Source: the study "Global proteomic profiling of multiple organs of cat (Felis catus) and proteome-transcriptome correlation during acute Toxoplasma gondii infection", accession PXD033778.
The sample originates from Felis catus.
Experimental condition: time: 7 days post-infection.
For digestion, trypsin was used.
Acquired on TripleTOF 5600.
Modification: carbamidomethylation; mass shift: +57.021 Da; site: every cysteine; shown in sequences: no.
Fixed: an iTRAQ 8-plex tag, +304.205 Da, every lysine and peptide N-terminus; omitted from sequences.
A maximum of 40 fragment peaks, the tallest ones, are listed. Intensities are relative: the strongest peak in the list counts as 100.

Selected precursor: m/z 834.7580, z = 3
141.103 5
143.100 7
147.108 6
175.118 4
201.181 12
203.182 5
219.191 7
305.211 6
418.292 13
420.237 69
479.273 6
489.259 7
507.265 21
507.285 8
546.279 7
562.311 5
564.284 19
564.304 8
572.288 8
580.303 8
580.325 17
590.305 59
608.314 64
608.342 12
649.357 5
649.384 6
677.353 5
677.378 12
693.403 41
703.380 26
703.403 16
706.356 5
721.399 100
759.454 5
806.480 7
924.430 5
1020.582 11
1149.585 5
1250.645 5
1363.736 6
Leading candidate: IGGGIGFGGLEAMNSMGGFGGVGR, 90%
Precursor mass error: +2.4 ppm; Bond coverage: 6 of 23; Protein: RRM domain-containing protein (MYEF2, A0ABI7X9M1); Residues: 377-400; Order not shown by the fragments: G2-G6, F7-G9, L10-N14, S15-M16, G17-G23
Ion assignments:
141.103 5 ?
143.100 7 ?
147.108 6 ?
175.118 4 y1
201.181 12 ?
203.182 5 ?
219.191 7 ?
305.211 6 tag ion
418.292 13 b1
420.237 69 ?
479.273 6 ?
489.259 7 ?
507.265 21 ?
507.285 8 ?
546.279 7 ?
562.311 5 ?
564.284 19 ?
564.304 8 ?
572.288 8 ?
580.303 8 ?
580.325 17 ?
590.305 59 ?
608.314 64 ?
608.342 12 ?
649.357 5 ?
649.384 6 ?
677.353 5 ?
677.378 12 ?
693.403 41 ?
703.380 26 ?
703.403 16 ?
706.356 5 y8
721.399 100 ?
759.454 5 b6
806.480 7 ?
924.430 5 y10
1020.582 11 b9
1149.585 5 ?
1250.645 5 ?
1363.736 6 ?